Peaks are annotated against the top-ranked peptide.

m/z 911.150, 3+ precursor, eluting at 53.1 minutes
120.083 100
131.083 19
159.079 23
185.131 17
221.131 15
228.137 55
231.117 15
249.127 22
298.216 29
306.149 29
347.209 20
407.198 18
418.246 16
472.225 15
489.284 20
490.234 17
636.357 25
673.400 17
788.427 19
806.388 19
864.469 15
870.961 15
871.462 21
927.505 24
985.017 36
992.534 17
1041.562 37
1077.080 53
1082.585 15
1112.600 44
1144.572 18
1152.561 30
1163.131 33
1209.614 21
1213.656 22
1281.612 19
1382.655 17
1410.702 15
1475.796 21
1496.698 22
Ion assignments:
673.400,y6
788.427,y7
1475.796,y13
870.961,y16 2+
927.505,y17 2+
985.017,y18 2+
1041.562,y19 2+
1077.080,y20 2+
1112.600,y21 2+
1163.131,y22 2+
1213.656,y23 2+
159.079,b2
306.149,b3
407.198,b4
490.234,b5-H2O
131.083,a2
185.131,int(AI)
221.131,int(FT-CO)
231.117,int(FT-H2O)
249.127,int(FT)
120.083,imm(F)
871.462,y16 2+ isotope
Rank 1: SAFTTAAIDLGAHPEYLGKN(+0.98)DIQLGK
Confidence: fairly high
Molecular formula: C122H191N31O40 | Bond coverage: 12 of 25 | Protein's organism: Carnobacterium maltaromaticum | Observed mass: 2730.428 Da

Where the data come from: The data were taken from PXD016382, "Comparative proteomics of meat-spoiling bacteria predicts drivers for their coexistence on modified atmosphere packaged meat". Proteins were digested with trypsin. Instrument and fragmentation method: Q Exactive HF-X, HCD.